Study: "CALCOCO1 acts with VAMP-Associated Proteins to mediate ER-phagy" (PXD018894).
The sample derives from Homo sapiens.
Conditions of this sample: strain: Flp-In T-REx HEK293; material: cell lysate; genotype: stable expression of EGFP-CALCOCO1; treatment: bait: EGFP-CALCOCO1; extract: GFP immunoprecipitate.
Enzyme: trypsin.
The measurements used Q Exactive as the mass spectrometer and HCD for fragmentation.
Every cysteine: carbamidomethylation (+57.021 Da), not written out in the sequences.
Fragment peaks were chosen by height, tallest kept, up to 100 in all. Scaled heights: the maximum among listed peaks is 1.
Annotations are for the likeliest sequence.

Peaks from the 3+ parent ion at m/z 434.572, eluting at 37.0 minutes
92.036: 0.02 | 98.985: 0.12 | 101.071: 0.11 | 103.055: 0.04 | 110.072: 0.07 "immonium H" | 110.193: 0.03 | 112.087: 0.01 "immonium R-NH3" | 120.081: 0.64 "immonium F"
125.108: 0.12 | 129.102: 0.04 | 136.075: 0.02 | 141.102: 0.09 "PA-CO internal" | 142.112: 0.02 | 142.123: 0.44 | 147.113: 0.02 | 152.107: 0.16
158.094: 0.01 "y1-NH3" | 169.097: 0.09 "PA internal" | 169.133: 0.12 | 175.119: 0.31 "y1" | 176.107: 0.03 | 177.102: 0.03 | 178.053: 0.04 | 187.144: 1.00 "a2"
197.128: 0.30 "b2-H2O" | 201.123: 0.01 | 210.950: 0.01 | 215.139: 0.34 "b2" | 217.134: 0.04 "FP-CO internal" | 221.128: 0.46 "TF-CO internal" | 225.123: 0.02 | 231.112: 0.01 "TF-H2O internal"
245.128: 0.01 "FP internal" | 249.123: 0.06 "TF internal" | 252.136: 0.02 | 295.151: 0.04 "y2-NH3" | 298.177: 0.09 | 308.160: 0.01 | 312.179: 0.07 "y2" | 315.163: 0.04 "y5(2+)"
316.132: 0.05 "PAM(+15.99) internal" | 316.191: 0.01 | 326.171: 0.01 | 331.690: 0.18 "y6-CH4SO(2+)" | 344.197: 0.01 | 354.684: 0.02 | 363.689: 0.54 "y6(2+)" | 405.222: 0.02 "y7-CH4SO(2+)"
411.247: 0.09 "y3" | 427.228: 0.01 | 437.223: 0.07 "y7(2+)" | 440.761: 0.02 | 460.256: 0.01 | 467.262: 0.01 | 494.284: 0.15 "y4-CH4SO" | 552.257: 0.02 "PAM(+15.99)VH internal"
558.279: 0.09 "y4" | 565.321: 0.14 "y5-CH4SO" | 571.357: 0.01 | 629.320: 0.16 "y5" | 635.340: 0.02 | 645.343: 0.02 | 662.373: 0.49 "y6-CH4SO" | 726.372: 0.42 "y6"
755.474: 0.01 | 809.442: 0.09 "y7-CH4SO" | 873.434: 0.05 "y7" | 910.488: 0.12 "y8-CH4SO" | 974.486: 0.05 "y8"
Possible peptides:
1) LTITFPAM(+15.99)VHR - 99%
Backbone bonds with an ion: 9 of 10
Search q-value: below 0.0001
Protein's organism: Homo sapiens
Precursor neutral mass: 1300.694 Da
Residues whose order the peaks leave open: L1-T2